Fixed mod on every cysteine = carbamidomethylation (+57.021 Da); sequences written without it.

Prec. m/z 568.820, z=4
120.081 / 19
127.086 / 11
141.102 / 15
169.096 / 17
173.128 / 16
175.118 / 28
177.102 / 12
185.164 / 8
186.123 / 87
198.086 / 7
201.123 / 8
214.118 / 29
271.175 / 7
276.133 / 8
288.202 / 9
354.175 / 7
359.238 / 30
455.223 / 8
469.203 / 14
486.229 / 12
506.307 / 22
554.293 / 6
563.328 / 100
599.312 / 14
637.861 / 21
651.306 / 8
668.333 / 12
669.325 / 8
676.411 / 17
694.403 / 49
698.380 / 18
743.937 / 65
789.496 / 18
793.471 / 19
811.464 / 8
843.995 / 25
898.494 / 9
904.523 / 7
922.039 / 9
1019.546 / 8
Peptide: NVGSAGVTVVIVRDDLLGFALR isolated at M+1 (prob. 0.70); or N[+0.9840]VGSAGVTVVIVRDDLLGFALR (prob. 0.20)
Measured neutral mass: 2271.251 Da (M+1 peak)
Matched peaks under the best match: 175.118 y1 +R, 288.202 y2 +L, 359.238 y3 +A, 506.307 y4 +F, 563.328 y5 +G, 676.411 y6 +L, 789.496 y7 +L, 904.523 y8 +D, 1019.546 y9 +D, 637.861 y11(2+) +VR, 694.403 y12(2+) +I, 743.937 y13(2+) +V, 793.471 y14(2+) +V, 843.995 y15(2+) +T, 922.039 y17(2+) +GV, 214.118 b2 +NV, 486.229 b6, 271.175 y2-NH3, 469.203 b6-NH3, 668.333 b8-H2O, 186.123 a2, 173.128 int. VT-CO, 201.123 int. VT, 276.133 int. GFA, 120.081 Imm-F

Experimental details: The analysed material came from Homo sapiens. Proteins were proteolysed with trypsin. The fragments were produced by HCD.